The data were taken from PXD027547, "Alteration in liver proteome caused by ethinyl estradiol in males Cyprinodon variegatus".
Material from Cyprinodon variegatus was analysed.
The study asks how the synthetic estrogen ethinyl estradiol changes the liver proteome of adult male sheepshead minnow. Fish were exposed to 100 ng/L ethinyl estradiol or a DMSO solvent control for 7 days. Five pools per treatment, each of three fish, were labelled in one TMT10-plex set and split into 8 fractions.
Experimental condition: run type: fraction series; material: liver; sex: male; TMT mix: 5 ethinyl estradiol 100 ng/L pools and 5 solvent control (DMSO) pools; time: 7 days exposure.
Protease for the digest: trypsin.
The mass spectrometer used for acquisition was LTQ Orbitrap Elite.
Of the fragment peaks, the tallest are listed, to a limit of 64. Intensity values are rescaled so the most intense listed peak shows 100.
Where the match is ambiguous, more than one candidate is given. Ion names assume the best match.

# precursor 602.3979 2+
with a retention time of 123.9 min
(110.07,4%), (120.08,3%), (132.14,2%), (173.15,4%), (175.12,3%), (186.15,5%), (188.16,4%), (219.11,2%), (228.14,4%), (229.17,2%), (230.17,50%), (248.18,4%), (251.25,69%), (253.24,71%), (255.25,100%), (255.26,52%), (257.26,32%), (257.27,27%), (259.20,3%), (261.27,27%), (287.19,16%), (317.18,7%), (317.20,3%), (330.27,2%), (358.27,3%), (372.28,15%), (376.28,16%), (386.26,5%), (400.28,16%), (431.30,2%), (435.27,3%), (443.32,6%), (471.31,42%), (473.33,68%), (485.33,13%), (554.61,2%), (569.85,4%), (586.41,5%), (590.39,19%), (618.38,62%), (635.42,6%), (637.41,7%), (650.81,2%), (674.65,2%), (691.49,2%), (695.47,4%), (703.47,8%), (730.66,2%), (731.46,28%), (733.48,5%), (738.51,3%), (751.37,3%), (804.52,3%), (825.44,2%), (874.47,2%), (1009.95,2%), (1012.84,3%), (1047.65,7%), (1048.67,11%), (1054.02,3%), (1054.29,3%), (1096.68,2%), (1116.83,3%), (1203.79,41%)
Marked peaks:
- y1 +K[TMT6plex], 376.28
- y2 +P, 473.33
- y3 +L, 586.41
- y4 +F, 733.48
- y5 +A, 804.52
- b1 +[TMT6plex]-G, 287.19
- b2 +L, 400.28
- b3 +A, 471.31
- b4 +F, 618.38
- b5 +L, 731.46
- y1-H2O, 358.27
- a1, 259.20
- a2, 372.28
- a3, 443.32
- a4, 590.39
- a5, 703.47
- prec, 1203.79
- imm(F), 120.08
- whole tag, 230.17
Possible peptides:
1) [TMT6plex]-GLAFLPK[TMT6plex], 99%
Modifications: a TMT 6/10/11-plex tag on the N-terminus and a TMT 6/10/11-plex tag on K7
Calculated monoisotopic mass: 1202.7793 Da
Error: +1.6 ppm
Share of listed intensity explained: 44%
Bonds covered: 6 of 6
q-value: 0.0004
Neutral mass: 1202.781 Da